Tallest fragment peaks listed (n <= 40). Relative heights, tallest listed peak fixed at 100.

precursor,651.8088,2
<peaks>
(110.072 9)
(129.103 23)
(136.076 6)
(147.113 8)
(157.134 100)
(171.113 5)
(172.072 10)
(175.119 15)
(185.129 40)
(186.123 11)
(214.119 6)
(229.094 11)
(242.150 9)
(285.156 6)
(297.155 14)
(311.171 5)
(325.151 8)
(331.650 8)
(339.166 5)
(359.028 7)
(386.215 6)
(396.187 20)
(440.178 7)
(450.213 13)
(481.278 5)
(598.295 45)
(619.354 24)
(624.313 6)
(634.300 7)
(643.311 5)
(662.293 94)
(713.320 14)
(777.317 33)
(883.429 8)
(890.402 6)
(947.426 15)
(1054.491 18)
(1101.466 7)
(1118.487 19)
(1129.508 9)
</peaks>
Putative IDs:
  AIGNGLDPDQM[+15.9949]R [very high, 99%]
Modifications: oxidation on M11; Chemical formula: C52H87N17O20S; Theoretical neutral mass: 1301.6034 Da; Mass error: -0.3 ppm; Matched intensity: 75%; Source protein: Uncharacterized protein (Esi_0000_0006, D8LAS7); Observed mass: 1301.603 Da; Order not fixed by the main ion series: A1-I2, P8-D9, Q10-M11
Peak labels:
* 175.119 = y1
* 450.213 = y3
* 662.293 = y5
* 777.317 = y6
* 890.402 = y7
* 947.426 = y8
* 1118.487 = y10
* 185.129 = b2
* 242.150 = b3
* 386.215 = y3-CH4SO
* 598.295 = y5-CH4SO
* 713.320 = y6-CH4SO
* 883.429 = y8-CH4SO
* 1054.491 = y10-CH4SO
* 1101.466 = y10-NH3
* 339.166 = b4-NH3
* 396.187 = b5-NH3
* 157.134 = a2
* 171.113 = int. IG
* 172.072 = int. GN
* 229.094 = int. GNG
* 285.156 = int. IGN

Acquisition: Species sampled: Ectocarpus siliculosus. Recorded for this sample: strain: Ec32; material: histones from isolated nuclei; extract: acid-extracted histones, SDS-PAGE gel band, protease digest. Digestion enzyme: trypsin. Spectra were acquired by HCD fragmentation; the instrument was Q Exactive HF-X.